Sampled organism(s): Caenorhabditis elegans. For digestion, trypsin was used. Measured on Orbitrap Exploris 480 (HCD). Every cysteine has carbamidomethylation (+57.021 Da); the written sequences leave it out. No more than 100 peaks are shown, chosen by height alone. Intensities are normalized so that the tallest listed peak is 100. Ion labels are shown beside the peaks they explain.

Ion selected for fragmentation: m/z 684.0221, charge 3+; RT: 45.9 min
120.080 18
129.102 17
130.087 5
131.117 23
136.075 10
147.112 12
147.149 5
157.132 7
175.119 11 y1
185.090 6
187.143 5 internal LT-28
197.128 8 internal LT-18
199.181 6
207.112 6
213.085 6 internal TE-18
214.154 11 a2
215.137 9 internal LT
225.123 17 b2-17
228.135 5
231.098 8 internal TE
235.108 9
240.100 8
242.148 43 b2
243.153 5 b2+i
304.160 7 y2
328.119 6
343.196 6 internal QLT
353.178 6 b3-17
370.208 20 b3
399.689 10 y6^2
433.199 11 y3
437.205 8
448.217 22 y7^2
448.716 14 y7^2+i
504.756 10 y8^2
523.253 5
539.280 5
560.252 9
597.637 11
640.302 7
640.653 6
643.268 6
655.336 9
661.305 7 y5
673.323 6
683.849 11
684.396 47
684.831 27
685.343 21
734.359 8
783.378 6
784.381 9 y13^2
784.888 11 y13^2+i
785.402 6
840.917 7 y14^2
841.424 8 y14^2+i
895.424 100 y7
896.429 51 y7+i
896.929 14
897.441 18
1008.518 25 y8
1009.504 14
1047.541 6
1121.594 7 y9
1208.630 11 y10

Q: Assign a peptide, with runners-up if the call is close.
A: {"IQQLTEESLLPHLDEER": "confident, 99%"}

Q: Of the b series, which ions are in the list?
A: b2 and b3.

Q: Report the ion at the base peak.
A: That peak, m/z 895.424, is y7: the last 7 residues (PHLDEER), charge 1+.

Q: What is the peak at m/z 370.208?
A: Identity of m/z 370.208: b3 - the first 3 residues (IQQ), charge 1+.